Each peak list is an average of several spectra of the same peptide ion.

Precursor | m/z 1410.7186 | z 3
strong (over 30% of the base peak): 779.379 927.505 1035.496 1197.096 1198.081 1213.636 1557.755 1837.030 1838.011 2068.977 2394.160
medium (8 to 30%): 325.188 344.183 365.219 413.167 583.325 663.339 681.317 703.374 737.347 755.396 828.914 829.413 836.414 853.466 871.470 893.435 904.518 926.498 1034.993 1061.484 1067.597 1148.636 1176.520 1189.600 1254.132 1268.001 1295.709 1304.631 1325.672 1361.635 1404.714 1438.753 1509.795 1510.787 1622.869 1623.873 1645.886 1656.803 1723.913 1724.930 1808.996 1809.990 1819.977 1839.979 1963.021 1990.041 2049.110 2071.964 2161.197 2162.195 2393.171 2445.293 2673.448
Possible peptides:
1. AELDALQAEIRDIALTIPN[Deamidated]LPADEVPVGKDENDNVEVSR	90%
Mods: deamidation on N19 | Molecular formula: C181H297N49O67 | Matched intensity: 63% | Backbone bonds with an ion: 17 of 38 | Order not fixed by the main ion series: A1-R11, P18-N19, P21-D23, P26-V27, E31-D33, N34-R39
Peak assignments: 413.167 (int. PADE) | 663.339 (b12++) | 681.317 (y12++) | 703.374 (y6) | 755.396 (b14++) | 779.379 (y14++) | 828.914 (y15++) | 829.413 (y15++ isotope) | 853.466 (b16-H2O++) | 893.435 (y16++) | 1034.993 (y19++) | 1035.496 (y19++ isotope) | 1061.484 (y9) | 1176.520 (y10) | 1254.132 (y23++) | 1304.631 (y11) | 1325.672 (b12) | 1361.635 (y12) | 1404.714 (p-H2O+++) | 1438.753 (b13) | 1509.795 (b14) | 1510.787 (y28++) | 1557.755 (y14) | 1622.869 (b15) | 1623.873 (b15 isotope) | 1656.803 (y15) | 1723.913 (b16) | 1724.930 (b16 isotope) | 1808.996 (a17) | 1809.990 (a17 isotope) | 1819.977 (b17-NH3) | 1837.030 (b17) | 1838.011 (b17 isotope) | 2049.110 (b19) | 2068.977 (y19) | 2162.195 (b20) | 2394.160 (y22) | 2445.293 (b23) | 2673.448 (b25)

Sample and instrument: The sample was sourced from Escherichia coli. How were the ions fragmented? By HCD.